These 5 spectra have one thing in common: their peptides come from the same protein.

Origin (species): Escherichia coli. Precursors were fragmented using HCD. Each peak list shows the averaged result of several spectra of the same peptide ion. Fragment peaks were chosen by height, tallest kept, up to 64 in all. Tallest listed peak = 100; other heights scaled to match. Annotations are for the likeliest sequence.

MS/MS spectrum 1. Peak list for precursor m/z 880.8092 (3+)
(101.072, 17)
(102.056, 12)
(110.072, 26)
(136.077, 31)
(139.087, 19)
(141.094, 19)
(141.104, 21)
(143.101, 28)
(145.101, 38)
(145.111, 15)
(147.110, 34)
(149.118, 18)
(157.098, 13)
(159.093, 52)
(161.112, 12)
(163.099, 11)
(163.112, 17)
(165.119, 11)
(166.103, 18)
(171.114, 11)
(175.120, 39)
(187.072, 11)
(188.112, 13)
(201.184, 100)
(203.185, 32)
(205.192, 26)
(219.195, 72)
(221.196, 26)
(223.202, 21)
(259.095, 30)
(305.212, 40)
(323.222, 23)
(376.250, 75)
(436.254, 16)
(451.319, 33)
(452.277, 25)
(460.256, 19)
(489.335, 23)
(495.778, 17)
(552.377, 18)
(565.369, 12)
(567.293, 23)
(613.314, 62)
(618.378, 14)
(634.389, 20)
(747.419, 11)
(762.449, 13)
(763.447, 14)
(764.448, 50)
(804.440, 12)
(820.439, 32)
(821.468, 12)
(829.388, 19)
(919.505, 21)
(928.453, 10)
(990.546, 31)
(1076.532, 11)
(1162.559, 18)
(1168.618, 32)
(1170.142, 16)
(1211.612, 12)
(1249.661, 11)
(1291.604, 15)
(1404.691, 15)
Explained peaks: imm(Q) (101.072), imm(E) (102.056), imm(Y) (136.077), y1 (175.120), whole tag (305.212), b1 (376.250), b2 (489.335), y4 (613.314), b3 (618.378), b4 (747.419), b5 (804.440), y6 (829.388), y7 (928.453), y15²⁺ (1076.532), y9 (1162.559), y10 (1291.604), y11 (1404.691)
Proposed peptides:
#1 (itraq8)-AIEEGK(itraq8)LESFVTDFYQR (99%)

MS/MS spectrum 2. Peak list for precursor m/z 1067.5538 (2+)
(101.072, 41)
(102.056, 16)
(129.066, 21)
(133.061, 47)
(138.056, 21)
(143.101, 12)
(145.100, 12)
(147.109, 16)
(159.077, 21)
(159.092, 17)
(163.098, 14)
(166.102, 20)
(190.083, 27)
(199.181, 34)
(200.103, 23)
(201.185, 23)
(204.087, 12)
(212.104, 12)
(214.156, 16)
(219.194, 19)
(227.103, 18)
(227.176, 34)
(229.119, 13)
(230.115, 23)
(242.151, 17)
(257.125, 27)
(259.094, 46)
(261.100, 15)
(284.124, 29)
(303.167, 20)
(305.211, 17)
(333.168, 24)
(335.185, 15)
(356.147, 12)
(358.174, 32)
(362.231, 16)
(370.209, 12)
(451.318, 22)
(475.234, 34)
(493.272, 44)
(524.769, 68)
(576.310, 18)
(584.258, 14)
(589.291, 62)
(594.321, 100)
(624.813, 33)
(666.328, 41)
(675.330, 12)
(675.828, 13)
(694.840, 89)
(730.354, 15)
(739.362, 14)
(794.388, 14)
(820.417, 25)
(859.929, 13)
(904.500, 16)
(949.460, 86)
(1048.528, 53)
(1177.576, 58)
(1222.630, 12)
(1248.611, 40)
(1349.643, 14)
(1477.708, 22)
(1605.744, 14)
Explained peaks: imm(Q) (101.072), imm(E) (102.056), y1 (133.061), y2 (190.083), ATG-H2O internal (212.104), ATG internal (230.115), GAQ internal (257.125), y3 (303.167), whole tag (305.211), PEE internal (356.147), TGAQ internal (358.174), b1 (362.231), GAQI internal (370.209), b2 (493.272), b3-H2O (576.310), PEEVE internal (584.258), b3 (594.321), b5 (820.417), b6 (949.460), b7 (1048.528), b8 (1177.576), b9 (1248.611), b10 (1349.643), b12 (1477.708), b13 (1605.744)
Proposed peptides:
#1 (itraq8)-GMTPEEVEATGAQIILGN (99%)

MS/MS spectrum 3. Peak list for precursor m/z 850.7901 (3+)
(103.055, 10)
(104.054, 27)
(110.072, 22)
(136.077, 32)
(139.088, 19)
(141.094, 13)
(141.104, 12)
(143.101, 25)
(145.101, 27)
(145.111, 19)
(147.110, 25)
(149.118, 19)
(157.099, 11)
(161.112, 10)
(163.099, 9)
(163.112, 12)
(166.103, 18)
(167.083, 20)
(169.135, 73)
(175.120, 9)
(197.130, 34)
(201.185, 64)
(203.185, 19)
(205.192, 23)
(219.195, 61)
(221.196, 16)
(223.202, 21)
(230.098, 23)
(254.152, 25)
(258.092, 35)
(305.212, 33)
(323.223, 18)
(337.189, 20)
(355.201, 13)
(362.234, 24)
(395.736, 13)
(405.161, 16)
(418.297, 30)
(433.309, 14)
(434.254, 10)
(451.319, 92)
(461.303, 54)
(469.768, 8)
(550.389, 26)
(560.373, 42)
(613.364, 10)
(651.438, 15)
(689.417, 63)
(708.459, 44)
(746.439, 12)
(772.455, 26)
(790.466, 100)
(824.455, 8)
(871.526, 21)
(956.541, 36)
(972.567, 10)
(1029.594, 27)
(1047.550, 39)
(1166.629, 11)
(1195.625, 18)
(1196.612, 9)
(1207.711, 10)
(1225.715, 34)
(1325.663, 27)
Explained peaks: imm(M) (104.054), imm(Y) (136.077), VG internal (157.099), PV-CO internal (169.135), PV internal (197.130), PC(cam)-CO internal (230.098), PVG internal (254.152), PC(cam) internal (258.092), whole tag (305.212), PVGT internal (355.201), b1 (362.234), PC(cam)F internal (405.161), a2 (433.309), y1 (451.319), b2 (461.303), y2 (550.389), b3 (560.373), y9²⁺ (613.364), y3 (651.438), b4 (689.417), y4 (708.459), b5-H2O (772.455), b5 (790.466), y5 (871.526), y6 (972.567), y7 (1029.594), b7 (1047.550), y9-H2O (1207.711), y9 (1225.715), b9 (1325.663)
Proposed peptides:
#1 (itraq8)-GVVETPC(cam)FMPVGTYGTVK(itraq8) (99%)

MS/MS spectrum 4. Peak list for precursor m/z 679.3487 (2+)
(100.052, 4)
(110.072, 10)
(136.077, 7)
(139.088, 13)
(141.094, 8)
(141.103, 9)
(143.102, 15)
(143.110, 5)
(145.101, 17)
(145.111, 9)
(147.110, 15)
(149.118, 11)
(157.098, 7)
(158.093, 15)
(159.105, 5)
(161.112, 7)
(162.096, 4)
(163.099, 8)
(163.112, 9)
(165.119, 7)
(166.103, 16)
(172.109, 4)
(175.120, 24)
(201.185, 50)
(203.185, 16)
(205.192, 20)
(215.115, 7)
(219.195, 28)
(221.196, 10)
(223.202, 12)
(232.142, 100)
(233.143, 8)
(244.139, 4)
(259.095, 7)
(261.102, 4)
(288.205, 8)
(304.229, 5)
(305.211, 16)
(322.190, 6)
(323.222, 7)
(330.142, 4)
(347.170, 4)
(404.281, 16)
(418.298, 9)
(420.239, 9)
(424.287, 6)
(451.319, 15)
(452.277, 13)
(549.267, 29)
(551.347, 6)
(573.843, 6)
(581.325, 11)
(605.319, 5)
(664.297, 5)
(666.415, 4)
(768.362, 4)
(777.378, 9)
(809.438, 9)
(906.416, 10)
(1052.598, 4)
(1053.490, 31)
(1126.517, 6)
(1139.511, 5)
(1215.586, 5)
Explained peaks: y1-NH3 (158.093), y1 (175.120), y2-NH3 (215.115), y2 (232.142), y2 iso1 (233.143), whole tag (305.211), y3-NH3 (330.142), y3 (347.170), a1 (424.287), b1 (452.277), y5 (549.267), b2 (581.325), y6 (664.297), a3 (666.415), y7 (777.378), b4 (809.438), y8 (906.416)
Proposed peptides:
#1 (itraq8)-FELDTTDGR (99%)

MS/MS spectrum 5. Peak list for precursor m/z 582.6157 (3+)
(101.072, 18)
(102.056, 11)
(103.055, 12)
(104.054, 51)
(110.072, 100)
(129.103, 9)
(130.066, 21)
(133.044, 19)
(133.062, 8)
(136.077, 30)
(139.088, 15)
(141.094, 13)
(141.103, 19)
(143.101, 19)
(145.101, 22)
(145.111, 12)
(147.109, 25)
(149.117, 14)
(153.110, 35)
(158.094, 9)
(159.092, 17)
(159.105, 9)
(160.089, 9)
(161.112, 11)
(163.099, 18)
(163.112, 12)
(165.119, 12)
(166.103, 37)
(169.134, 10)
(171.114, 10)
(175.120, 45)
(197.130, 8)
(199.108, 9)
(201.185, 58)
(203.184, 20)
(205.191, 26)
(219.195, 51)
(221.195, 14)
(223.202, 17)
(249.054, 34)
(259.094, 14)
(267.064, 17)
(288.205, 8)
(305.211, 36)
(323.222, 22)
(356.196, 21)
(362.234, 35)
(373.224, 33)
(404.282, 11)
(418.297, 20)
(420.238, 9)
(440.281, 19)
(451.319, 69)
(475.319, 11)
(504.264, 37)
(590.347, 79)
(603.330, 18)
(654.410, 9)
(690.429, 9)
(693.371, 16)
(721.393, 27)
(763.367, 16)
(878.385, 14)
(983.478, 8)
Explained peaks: imm(M) (104.054), imm(C(cam)) (133.044), y1-NH3 (158.094), y1 (175.120), whole tag (305.211), y3-NH3 (356.196), b1 (362.234), y3 (373.224), b2 (475.319), y4 (504.264), b3 (590.347), y5 (603.330), b4 (721.393), y6 (763.367), y7 (878.385), b6 (983.478)
Proposed peptides:
#1 (itraq8)-GIDMFDC(cam)VMPTR (99%)

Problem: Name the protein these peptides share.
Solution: Queuine tRNA-ribosyltransferase (tgt, P0A847).

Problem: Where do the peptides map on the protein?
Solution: FELDTTDGR (3-11), GVVETPCFMPVGTYGTVK (22-39), GMTPEEVEATGAQIILGN (40-57), GIDMFDCVMPTR (259-270), AIEEGKLESFVTDFYQR (348-364).

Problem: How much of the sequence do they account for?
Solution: Out of 375 residues, 74; that is 20%.